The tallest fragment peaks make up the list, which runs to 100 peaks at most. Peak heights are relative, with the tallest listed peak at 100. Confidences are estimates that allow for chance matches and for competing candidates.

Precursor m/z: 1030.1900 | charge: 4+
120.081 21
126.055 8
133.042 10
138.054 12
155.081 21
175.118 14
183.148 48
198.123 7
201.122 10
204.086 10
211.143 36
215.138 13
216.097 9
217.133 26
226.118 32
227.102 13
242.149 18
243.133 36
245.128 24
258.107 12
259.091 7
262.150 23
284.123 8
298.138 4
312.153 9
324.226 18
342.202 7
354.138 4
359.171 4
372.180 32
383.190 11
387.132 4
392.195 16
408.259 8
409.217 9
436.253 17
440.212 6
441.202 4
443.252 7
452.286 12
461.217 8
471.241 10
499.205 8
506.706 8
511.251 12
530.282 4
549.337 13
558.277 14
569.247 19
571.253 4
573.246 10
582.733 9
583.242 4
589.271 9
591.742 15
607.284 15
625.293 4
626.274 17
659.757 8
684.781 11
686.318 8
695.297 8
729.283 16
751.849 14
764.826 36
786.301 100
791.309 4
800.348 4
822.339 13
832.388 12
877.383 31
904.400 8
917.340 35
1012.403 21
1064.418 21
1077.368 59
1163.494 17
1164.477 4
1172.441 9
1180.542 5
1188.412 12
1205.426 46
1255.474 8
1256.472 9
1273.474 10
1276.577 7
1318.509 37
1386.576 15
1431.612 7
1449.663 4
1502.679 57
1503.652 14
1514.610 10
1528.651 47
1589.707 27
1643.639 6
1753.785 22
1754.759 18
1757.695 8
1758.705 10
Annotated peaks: 175.118 -> y1; 262.150 -> y2; 409.217 -> y3; 569.247 -> y4; 729.283 -> y5; 917.340 -> y7; 1077.368 -> y8; 1205.426 -> y9; 1318.509 -> y10; 659.757 -> y10++; 1431.612 -> y11; 1528.651 -> y12; 764.826 -> y12++; 800.348 -> y13++; 877.383 -> y15++; 284.123 -> b3; 383.190 -> b4; 511.251 -> b5; 626.274 -> b6; 786.301 -> b7; 1012.403 -> b9; 1172.441 -> b10; 1273.474 -> b11; 1386.576 -> b12; 1514.610 -> b13; 1643.639 -> b14; 1757.695 -> b15; 245.128 -> y2-NH3; 392.195 -> y3-NH3; 1188.412 -> y9-NH3; 1255.474 -> b11-H2O; 155.081 -> int(PG); 183.148 -> int(PI-CO); 198.123 -> int(QP-CO); 211.143 -> int(PI); 215.138 -> int(TL); 216.097 -> int(SQ); 226.118 -> int(QP); 227.102 -> int(PE); 242.149 -> int(LQ); 258.107 -> int(QE); 312.153 -> int(PDV); 324.226 -> int(PIL); 359.171 -> int(NPF); 387.132 -> int(C(cam)PE); 436.253 -> int(PGAPI); 440.212 -> int(PDVQ); 452.286 -> int(PILQ); 549.337 -> int(PGAPIL); 607.284 -> int(PFFSQ); 120.081 -> Imm-F; 133.042 -> Imm-C(cam); 1256.472 -> b11-H2O 13C; 1758.705 -> b15 13C
Possible identities:
1) APDVQDC(cam)PEC(cam)TLQENPFFSQPGAPILQC(cam)MGC(cam)C(cam)FSR isolated at M+1 (confidence 0.35)
2) APDVQDC(cam)PEC(cam)TLQENPFFSQ(deam)PGAPILQC(cam)MGC(cam)C(cam)FSR (confidence 0.30)
3) APDVQDC(cam)PEC(cam)TLQEN(deam)PFFSQPGAPILQC(cam)MGC(cam)C(cam)FSR (confidence 0.25)
Source protein: Glycoprotein hormones alpha chain (CGA, P01215); Measured neutral mass: 4116.731 Da (M+1 peak)

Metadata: The sample material stems from Homo sapiens. Experimental condition: material: urine; clinical group: healthy; extract: protein fraction (ultrafiltration retentate, digested); fraction: fraction 3-5; method: LC-MS/MS, Q Exactive. MS2 fragmentation method: HCD.